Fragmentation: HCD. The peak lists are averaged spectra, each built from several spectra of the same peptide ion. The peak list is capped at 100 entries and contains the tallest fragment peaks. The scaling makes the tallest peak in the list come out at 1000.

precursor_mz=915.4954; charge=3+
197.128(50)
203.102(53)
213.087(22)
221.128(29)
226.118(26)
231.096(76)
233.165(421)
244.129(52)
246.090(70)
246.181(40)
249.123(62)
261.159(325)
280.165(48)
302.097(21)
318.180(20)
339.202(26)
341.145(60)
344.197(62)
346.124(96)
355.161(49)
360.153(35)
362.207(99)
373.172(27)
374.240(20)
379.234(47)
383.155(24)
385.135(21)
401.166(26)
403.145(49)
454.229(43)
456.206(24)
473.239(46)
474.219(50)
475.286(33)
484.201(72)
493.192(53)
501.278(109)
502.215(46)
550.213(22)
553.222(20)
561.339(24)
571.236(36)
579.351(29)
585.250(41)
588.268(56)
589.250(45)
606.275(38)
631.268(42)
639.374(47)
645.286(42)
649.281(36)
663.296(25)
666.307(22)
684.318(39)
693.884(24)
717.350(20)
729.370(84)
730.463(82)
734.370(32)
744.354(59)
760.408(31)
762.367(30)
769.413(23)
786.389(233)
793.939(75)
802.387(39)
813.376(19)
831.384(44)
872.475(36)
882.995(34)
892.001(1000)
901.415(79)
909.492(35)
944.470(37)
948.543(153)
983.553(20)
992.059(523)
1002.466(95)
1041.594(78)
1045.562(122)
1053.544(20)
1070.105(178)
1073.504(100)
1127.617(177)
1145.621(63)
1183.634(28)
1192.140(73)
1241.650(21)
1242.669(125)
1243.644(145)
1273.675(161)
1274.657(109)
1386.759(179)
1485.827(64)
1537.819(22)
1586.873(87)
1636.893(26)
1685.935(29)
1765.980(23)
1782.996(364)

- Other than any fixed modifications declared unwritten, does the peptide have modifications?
  Yes, namely deamidation on N19.

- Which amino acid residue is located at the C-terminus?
  The residue is lysine (K).

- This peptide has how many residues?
  25 amino acid residues.

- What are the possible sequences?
    IFTEDGVSIPVTVIEVEAN[Deamidated]RVTQVK [near certain, 99%]

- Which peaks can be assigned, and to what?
  892.001 y16^2 | 992.059 y18^2 | 233.165 a2 | 1782.996 y16 | 261.159 b2 | 1386.759 y12 | 1070.105 y20^2 | 1127.617 y21^2 | 1273.675 y11 | 948.543 y17^2 | 1242.669 y23^2 | 1045.562 y9 | 1274.657 y11+i | 362.207 b3 | 346.124 TED internal | 1586.873 y14 | 730.463 y6 | 1041.594 y19^2 | 231.096 TE internal | 793.939 y14^2 | 1192.140 y22^2 | 1485.827 y13 | 344.197 b3-H2O | 249.123 FT internal | 744.354 b7-H2O | 588.268 b5-H2O | 493.192 FTED internal | 203.102 TE-CO internal | 244.129 GVS internal | 197.128 PV internal | 403.145 TEDG internal | 639.374 PVTVIE internal | 473.239 b4-H2O | 831.384 b8-H2O | 645.286 b6-H2O | 246.181 y2 | 606.275 b5 | 944.470 b9-H2O | 909.492 prec-H2O^3 | 882.995 y16-H2O^2 | 475.286 y4 | 734.370 a7 | 762.367 b7 | 1685.935 y15 | 221.128 FT-CO internal | 1183.634 y22-NH3^2 | 401.166 EDGV internal | 226.118 GVS-H2O internal | 663.296 b6 | 693.884 y12^2 | 1765.980 y16-NH3 | 213.087 TE-H2O internal | 1241.650 b12-H2O | 302.097 EDG internal | 374.240 y3 | 983.553 y18-NH3^2